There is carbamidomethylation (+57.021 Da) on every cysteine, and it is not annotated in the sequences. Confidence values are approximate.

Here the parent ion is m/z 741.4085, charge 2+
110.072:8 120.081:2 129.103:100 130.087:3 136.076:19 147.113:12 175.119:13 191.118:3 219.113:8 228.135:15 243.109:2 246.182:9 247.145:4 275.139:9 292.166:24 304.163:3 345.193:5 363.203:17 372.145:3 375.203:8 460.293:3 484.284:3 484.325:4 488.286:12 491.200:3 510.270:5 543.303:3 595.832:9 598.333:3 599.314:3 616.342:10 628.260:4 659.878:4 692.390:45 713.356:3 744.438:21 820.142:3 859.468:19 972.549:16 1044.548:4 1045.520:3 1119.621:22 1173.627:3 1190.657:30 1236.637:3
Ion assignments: 147.11 y1+, 246.18 y2+, 488.29 y4+, 616.34 y5+, 744.44 y6+, 859.47 y7+, 972.55 y8+, 1119.62 y9+, 1190.66 y10+, 595.83 y10++, 659.88 y11++, 292.17 b2+, 363.20 b3+, 510.27 b4+, 1236.64 b10+, 129.10 y1-H2O+, 130.09 y1-NH3+, 599.31 y5-NH3+, 1173.63 y10-NH3+, 275.14 b2-NH3+, 345.19 b3-H2O+, 191.12 internal AF-CO, 219.11 internal AF, 228.14 internal QV, 243.11 internal QN, 460.29 internal KAFL, 120.08 immonium F, 136.08 immonium Y
Sequence: YKAFLDKQNQVK (0.99)
Modified residues: none
Formula: C68H108N18O19
Error: -0.9 ppm
Bonds covered: 10 of 11
Protein match: Integrin alpha-4 (ITGA4, P13612)
Species: Homo sapiens
Observed mass: 1480.802 Da
Residues whose order the peaks leave open: N9-Q10

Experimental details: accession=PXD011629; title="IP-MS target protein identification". Sample conditions: material: SDS-PAGE gel band of immunoprecipitate; treatment: immunoprecipitation with monoclonal antibody; extract: antibody pull-down, in-gel digest. Enzyme: trypsin. Tandem mass spectra were obtained by HCD.